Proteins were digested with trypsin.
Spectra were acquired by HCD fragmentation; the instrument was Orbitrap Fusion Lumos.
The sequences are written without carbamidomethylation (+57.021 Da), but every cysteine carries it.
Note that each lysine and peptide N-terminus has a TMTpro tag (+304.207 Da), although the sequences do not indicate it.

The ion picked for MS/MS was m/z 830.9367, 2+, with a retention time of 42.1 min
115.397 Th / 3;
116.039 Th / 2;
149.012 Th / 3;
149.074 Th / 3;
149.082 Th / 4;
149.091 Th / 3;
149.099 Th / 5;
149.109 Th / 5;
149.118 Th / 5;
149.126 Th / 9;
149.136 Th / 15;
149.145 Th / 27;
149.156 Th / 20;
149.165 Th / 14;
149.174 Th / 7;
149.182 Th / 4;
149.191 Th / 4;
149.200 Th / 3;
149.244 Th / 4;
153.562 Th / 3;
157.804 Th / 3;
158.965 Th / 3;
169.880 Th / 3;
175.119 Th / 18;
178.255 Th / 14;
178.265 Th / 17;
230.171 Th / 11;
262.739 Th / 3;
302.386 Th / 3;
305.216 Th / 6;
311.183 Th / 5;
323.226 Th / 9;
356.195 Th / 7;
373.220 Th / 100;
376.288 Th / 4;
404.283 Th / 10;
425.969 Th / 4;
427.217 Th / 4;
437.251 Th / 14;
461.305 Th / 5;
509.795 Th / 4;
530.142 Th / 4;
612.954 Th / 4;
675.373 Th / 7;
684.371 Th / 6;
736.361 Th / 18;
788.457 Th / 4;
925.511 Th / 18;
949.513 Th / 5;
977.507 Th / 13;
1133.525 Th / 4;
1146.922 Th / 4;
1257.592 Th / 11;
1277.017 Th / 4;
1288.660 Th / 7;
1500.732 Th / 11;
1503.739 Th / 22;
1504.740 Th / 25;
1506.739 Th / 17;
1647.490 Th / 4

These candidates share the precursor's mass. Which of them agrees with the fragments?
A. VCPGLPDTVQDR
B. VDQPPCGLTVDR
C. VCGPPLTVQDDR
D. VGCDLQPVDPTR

D; VGCDLQPVDPTR. Matching the b and y ions to the spectrum gives 3 for A, 3 for B, 3 for C and 10 for D.

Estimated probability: 99%
Assignments: y1 (175.119); intact tag (305.216); y3-NH3 (356.195); y3 (373.220); a1 (376.288); b1 (404.283); b2 (461.305); y6 (684.371); b4 (736.361); y8 (925.511); a6 (949.513); b6 (977.507); y11 (1257.592); b9 (1288.660)